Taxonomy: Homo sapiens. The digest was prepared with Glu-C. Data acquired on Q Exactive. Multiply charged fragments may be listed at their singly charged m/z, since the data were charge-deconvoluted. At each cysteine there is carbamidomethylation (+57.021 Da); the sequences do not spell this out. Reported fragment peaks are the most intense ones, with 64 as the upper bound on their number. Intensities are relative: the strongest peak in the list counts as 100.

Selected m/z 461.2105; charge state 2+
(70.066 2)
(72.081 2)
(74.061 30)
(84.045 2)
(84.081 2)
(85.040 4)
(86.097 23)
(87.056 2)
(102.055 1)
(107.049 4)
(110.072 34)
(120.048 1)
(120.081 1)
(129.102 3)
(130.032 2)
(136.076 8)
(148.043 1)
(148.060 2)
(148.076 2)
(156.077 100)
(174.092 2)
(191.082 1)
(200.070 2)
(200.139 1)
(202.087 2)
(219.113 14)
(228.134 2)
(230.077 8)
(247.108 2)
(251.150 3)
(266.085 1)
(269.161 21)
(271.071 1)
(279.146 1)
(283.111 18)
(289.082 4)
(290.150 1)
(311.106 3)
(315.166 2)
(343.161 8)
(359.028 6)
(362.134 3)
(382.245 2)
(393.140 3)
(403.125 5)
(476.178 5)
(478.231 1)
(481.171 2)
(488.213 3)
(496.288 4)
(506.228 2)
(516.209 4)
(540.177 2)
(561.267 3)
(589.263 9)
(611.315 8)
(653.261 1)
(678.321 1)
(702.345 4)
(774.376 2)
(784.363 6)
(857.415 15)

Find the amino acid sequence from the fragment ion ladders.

With m/z 461.2105 and charge 2+, the precursor has a neutral mass of 920.406 Da.

From a start of water plus a proton (19.018), the y ions read from the C-terminal end:
y1 156.077: +137.059 = H
y2 269.161: +113.084 = L/I
y3 382.245: +113.084 = L/I
y4 496.288: +114.043 = N
y5 611.315: +115.027 = D
y6 774.376: +163.061 = Y
From: last y ion; to: whole peptide (MH+); difference: 147.04 = M(+15.99)

b ladder, starting at 1.007 for a proton, read from the N-terminus:
b2 311.106: +310.099 = a gap that could be M(+15.99) + Y
b4 540.177: +229.071 = a gap that could be D + N
b5 653.261: +113.084 = L/I
Mass difference, last b ion to MH+ minus H2O: 250.14 = a gap that could be H + L/I

The peptide matched here is M(+15.99)YDNILH; its mass is calculated as 920.406 Da. Telling L from I takes more than these masses.

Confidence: near certain, 99%
Matched peaks:
86.097	imm L/I
87.056	imm N
110.072	imm H
120.048	a1
136.076	imm Y
156.077	y1
200.139	int NI-CO
228.134	int NI
230.077	int DN
247.108	b2-CH4SO
251.150	y2-H2O
269.161	y2
283.111	a2
311.106	b2
343.161	int DNI
362.134	b3-CH4SO
382.245	y3
393.140	int YDN
476.178	b4-CH4SO
496.288	y4
506.228	int YDNI
540.177	b4
589.263	b5-CH4SO
611.315	y5
653.261	b5
702.345	b6-CH4SO
774.376	y6